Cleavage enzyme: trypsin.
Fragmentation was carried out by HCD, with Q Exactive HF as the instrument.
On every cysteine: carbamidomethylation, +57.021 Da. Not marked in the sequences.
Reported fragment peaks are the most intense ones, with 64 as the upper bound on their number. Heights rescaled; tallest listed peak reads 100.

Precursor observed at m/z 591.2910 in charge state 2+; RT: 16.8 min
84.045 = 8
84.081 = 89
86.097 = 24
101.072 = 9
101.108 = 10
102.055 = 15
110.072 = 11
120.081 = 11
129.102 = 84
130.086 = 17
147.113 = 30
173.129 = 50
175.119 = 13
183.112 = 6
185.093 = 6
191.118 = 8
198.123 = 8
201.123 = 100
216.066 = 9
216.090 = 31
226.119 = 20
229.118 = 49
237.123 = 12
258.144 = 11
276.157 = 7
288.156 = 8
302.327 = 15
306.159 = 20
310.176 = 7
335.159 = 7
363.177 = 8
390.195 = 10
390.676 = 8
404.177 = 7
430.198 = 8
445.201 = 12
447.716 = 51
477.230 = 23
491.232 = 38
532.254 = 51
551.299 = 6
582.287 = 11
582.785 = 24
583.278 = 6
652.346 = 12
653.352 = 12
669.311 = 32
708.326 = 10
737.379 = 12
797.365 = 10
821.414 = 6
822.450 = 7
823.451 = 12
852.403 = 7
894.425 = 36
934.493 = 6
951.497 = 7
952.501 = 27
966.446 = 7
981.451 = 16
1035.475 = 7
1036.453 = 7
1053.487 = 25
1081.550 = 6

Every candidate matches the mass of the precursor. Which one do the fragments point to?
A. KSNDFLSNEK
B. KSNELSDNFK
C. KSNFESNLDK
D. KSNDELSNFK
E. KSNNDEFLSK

Answer: A

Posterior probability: 99%
Ions assigned: 147.113: y1; 276.157: y2; 390.195: y3; 477.230: y4; 737.379: y6; 852.403: y7; 966.446: y8; 1053.487: y9; 445.201: b4; 1035.475: b9; 129.102: y1-18; 130.086: y1-17; 258.144: y2-18; 1036.453: y9-17; 198.123: b2-18; 101.108: a1; 582.287: p-18^2+; 582.785: p-17^2+; 84.045: imm E-18; 84.081: imm K-17; 86.097: imm L/I; 102.055: imm E; 120.081: imm F
Probable co-eluting peptide: SLSPQHPEMR (2+, m/z 591.29): 175.119: y1; 201.123: b2; 288.156: b3; 306.159: y2; 532.254: y4; 669.311: y5; 797.365: y6; 894.425: y7; 981.451: y8